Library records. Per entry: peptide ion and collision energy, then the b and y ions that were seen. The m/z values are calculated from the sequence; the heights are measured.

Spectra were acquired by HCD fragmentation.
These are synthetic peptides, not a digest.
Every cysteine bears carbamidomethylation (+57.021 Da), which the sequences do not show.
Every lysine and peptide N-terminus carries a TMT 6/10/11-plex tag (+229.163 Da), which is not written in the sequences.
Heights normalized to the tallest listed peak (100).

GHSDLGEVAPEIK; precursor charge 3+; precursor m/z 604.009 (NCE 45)
212.629 15 b2^2
256.145 10 b3^2
287.192 9 b1
313.658 100 b4^2
358.231 3 y4^2
370.200 11 b5^2
376.276 43 y1
398.711 44 b6^2
424.251 25 b2
463.232 6 b7^2
489.360 39 y2
511.283 8 b3
618.402 23 y3
626.310 62 b4
715.455 28 y4
739.394 8 b5
786.492 4 y5
796.415 19 b6
925.458 16 b7
1024.526 1 b8

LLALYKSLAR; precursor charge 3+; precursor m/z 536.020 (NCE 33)
175.119 93 y1
246.156 6 y2
343.254 37 b1
359.240 4 y3
446.272 5 y4
456.338 15 b2
483.800 10 y6^2
527.375 29 b3
540.342 15 y7^2
575.861 33 y8^2
580.894 54 b6^2
624.410 54 b7^2
632.403 61 y9^2
640.460 18 b4
680.952 53 b8^2
716.471 100 b9^2

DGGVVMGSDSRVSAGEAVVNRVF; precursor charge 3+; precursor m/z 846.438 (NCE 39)
166.086 9 y1
265.155 4 y2
345.197 41 b1
402.219 7 b2
421.256 6 y3
459.240 27 b3
535.299 5 y4
558.308 56 b4
634.367 8 y5
645.819 8 b11^2
657.377 61 b5
695.353 3 b12^2
733.436 5 y6
745.907 100 y14^2
788.417 20 b6
802.899 10 b15^2
803.421 4 y15^2
804.473 23 y7
845.439 9 b7
867.420 43 b16^2
875.448 3 y17^2
902.938 32 b17^2
932.471 7 b8
933.515 4 y8
952.473 20 b18^2
990.537 16 y9
1002.007 5 b19^2
1047.498 29 b9
1059.028 8 b20^2
1061.574 11 y10
1068.547 4 y21^2
1097.058 15 y22^2
1148.606 21 y11
1247.674 13 y12

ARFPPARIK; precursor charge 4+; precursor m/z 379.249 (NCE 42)
229.158 100 b2^2
301.207 36 b1
302.692 29 b3^2
323.234 4 y3^2
342.545 5 b7^3
351.218 33 b4^2
358.753 8 y4^2
376.276 89 y1
399.745 14 b5^2
407.279 40 y5^2
435.263 12 b6^2
455.805 20 y6^2
457.308 9 b2
489.360 28 y2

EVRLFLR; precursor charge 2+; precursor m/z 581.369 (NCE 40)
175.119 100 y1
288.203 6 y2
359.213 30 b1
364.237 5 b4^2
402.266 41 y6^2
435.271 7 y3
437.771 8 b5^2
458.281 12 b2
548.355 17 y4
614.382 7 b3
704.457 2 y5
727.466 3 b4
803.525 11 y6
874.535 14 b5

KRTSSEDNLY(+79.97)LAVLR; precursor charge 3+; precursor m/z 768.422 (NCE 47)
175.119 100 y1
288.203 27 y2
372.268 4 b2^2
387.271 9 y3
458.309 9 y4
466.308 2 b4^2
571.393 7 y5
574.345 10 b6^2
631.859 49 b7^2
688.880 60 b8^2
745.422 23 b9^2
814.422 3 y6
866.937 9 b10^2
927.506 3 y7
1041.549 10 y8

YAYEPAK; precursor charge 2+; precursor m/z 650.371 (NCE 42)
376.276 63 y1
393.234 74 b1
447.313 11 y2
464.271 61 b2
544.366 100 y3
627.334 28 b3
673.408 11 y4
756.377 29 b4
836.472 7 y5
853.429 3 b5
907.509 8 y6
924.466 2 b6

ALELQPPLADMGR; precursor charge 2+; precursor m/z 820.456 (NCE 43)
175.119 30 y1
232.140 6 y2
301.207 60 b1
363.181 100 y3
414.291 34 b2
478.208 6 y4
543.334 91 b3
549.245 2 y5
656.418 31 b4
662.329 2 y6
759.382 8 y7
784.477 27 b5
856.435 24 y8
984.493 3 y9
1097.577 5 y10
1226.620 2 y11
1339.704 2 y12

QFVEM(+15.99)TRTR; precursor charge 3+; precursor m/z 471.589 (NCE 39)
120.081 40 immonium F
175.119 36 y1
216.638 29 y3^2
267.161 22 y4^2
276.167 18 y2
340.679 9 y5^2
358.229 82 b1
405.200 1 y6^2
432.268 2 y3
454.735 1 y7^2
505.297 100 b2
528.269 3 y8^2
533.315 3 y4
569.300 2 b7^2
604.366 31 b3
619.824 1 b8^2
733.408 20 b4

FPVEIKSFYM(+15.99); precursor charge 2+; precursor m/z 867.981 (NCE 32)
166.053 3 y1
329.117 4 y2
377.239 100 b1
474.291 3 b2
573.360 7 b3
586.876 17 b6^2
630.392 14 b7^2
679.865 8 y9^2
702.402 17 b4
703.926 39 b8^2
785.458 59 b9^2
815.486 11 b5
920.475 8 y5
1033.559 6 y6
1162.602 6 y7
1172.744 2 b6
1261.670 2 y8
1358.723 48 y9
1406.845 1 b8